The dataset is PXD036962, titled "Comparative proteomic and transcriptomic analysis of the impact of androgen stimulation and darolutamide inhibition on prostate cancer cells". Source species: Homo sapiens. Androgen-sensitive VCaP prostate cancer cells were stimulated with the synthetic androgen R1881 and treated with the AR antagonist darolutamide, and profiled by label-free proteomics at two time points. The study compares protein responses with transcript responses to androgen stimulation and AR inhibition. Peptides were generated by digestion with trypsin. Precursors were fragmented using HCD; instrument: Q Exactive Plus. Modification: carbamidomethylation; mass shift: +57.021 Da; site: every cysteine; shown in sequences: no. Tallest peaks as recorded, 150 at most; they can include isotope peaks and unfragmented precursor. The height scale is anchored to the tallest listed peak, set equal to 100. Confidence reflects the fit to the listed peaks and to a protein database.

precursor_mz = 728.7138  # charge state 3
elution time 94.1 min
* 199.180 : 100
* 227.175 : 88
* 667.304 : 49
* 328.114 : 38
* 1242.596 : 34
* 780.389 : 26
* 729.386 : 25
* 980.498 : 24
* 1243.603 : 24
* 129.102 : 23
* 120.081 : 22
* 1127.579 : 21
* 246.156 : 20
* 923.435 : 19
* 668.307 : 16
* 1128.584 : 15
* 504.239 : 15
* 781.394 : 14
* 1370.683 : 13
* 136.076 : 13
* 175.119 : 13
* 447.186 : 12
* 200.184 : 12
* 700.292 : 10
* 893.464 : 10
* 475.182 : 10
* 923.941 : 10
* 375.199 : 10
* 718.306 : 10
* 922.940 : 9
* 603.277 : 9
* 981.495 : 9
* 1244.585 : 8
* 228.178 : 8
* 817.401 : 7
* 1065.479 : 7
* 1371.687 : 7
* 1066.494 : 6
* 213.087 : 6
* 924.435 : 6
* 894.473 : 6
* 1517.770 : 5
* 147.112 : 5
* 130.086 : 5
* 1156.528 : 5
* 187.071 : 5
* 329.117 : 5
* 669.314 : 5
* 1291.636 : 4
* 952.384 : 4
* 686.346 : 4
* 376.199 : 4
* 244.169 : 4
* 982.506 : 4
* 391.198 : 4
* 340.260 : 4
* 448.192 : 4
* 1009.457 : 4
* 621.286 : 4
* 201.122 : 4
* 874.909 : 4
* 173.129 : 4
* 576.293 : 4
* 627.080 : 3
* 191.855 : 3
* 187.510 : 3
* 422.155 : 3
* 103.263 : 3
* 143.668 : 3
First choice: LLLPDDFKDFSLLYEEAR
Assignment confidence: very high
PTMs: none
Elemental formula: C102H154N22O31
Theoretical neutral mass: 2183.1150 Da
Explained intensity: 81%
Protein: BTB/POZ domain-containing protein KCTD15 (KCTD15, Q96SI1)
Location: 122-139
Precursor neutral mass: 2183.120 Da
Residues whose order the peaks leave open: P4-D6
Peaks accounted for:
ion	m/z
a2	199.180
b2	227.175
y5	667.304
PDD internal	328.114
y10	1242.596
y6	780.389
y8	980.498
y10 iso1	1243.603
Imm-F	120.081
y9	1127.579
y2	246.156
y15++ iso1	923.435
y5 iso1	668.307
y9 iso1	1128.584
y4	504.239
y6 iso1	781.394
y11	1370.683
Imm-Y	136.076
y1	175.119
a2 iso1	200.184
y7	893.464
PDDF internal	475.182
y15++ iso2	923.941
y3	375.199
PDDFKD internal	718.306
y15++	922.940
PDDFK internal	603.277
y8 iso1	981.495
b2 iso1	228.178
y11 iso1	1371.687
PD internal	213.087
y15++ iso3	924.435
y7 iso1	894.473
y12	1517.770
PDD internal iso1	329.117
y5 iso2	669.314
b11	1291.636
y3 iso1	376.199
y8 iso2	982.506
DFK internal	391.198
b3	340.260
SL internal	201.122
SL-CO internal	173.129
YEE internal	422.155